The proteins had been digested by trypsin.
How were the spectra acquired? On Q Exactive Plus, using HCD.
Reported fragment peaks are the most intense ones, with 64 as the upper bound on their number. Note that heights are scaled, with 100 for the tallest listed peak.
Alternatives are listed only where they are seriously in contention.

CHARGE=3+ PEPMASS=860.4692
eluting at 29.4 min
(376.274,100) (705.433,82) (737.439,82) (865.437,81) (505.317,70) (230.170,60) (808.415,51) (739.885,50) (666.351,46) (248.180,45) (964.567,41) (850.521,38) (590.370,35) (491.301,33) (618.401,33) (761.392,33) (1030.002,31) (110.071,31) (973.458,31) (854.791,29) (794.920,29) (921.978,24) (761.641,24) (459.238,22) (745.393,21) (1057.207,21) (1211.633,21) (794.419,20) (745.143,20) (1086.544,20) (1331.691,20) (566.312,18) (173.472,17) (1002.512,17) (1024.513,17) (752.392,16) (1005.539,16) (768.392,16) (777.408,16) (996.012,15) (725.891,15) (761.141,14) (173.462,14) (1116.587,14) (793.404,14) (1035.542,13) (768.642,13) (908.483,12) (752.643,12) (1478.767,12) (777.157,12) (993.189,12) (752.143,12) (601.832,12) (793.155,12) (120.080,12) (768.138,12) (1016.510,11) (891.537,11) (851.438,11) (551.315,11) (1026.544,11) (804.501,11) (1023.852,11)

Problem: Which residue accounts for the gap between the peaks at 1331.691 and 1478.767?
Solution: The step is 147.076; phenylalanine (F) has residue mass 147.068 and matches it.

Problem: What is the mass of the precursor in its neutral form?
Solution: First m/z − 1.00728, then × 3: 2578.386 Da.

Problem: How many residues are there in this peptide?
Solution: 15 residues long.

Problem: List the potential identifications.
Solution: [+229.1629]-NDK[+229.1629]WEAEFHNIFVDK[+229.1629]
P(correct): 99%

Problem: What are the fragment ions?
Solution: Imm-H = 110.071, Imm-F = 120.080, whole tag = 230.170, y1 = 376.274, b2 = 459.238, y2 = 491.301, y7 2+ = 551.315, b5 2+ = 566.312, y3 = 590.370, b6 2+ = 601.832, b7 2+ = 666.351, y4 = 737.439, b8 2+ = 739.885, b9 2+ = 808.415, y5 = 850.521, p-NH3 3+ = 854.791, b10 2+ = 865.437, b11 2+ = 921.978, y6 = 964.567, b7 = 1331.691, b8 = 1478.767

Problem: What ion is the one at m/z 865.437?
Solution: m/z 865.437 is identified as b10 2+, representing the first 10 residues (NDKWEAEFHN), charge 2+.